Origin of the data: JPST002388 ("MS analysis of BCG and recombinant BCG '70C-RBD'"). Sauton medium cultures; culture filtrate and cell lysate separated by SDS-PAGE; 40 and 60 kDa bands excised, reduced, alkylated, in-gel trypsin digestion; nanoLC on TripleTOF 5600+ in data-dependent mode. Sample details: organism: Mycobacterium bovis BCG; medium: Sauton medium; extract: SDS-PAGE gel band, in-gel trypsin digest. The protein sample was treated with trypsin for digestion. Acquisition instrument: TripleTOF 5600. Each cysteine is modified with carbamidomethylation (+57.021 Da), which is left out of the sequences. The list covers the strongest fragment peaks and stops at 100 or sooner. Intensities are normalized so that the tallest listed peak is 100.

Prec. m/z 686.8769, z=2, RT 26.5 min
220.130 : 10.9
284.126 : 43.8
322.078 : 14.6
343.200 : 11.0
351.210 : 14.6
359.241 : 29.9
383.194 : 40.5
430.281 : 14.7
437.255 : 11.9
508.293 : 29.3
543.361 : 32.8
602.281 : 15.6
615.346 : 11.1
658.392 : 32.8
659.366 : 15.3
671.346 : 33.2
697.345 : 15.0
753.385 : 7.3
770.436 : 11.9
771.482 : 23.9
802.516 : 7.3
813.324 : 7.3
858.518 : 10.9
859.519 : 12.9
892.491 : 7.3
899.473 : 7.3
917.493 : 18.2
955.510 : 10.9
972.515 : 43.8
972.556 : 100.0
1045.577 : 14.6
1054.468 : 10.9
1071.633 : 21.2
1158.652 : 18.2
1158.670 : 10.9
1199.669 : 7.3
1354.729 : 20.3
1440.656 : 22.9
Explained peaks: 284.126: b3-H2O | 359.241: y3 | 383.194: b4-H2O | 430.281: y4 | 543.361: y5 | 602.281: b6 | 615.346: y12 2+ | 658.392: y6 | 697.345: b7-H2O | 771.482: y7 | 858.518: y8 | 955.510: y9-NH3 | 972.556: y9 | 1071.633: y10 | 1158.652: y11
Proposed peptide: [+42.0106]-TASVNSLDLAAIR (confidence 99%)
Molecular formula: C58H101N17O21; Calculated monoisotopic mass: 1371.7358 Da; Error: +2.5 ppm; Matched intensity: 55%; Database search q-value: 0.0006; Measured neutral mass: 1371.739 Da; Residues the ladder does not order: A11-R13